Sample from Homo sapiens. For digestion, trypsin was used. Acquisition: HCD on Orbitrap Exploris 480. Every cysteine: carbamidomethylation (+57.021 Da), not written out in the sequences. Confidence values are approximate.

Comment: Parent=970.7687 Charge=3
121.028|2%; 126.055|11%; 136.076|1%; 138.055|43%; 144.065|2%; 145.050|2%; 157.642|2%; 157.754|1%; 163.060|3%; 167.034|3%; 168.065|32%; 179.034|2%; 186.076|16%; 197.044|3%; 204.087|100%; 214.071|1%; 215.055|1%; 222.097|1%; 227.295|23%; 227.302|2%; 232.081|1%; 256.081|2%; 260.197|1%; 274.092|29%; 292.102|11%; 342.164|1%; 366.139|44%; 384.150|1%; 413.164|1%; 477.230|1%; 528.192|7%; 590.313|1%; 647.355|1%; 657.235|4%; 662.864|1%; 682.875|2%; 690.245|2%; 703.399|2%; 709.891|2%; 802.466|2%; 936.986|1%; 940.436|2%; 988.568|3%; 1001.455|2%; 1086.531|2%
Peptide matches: no peptide assigned
Precursor neutral mass: 2909.284 Da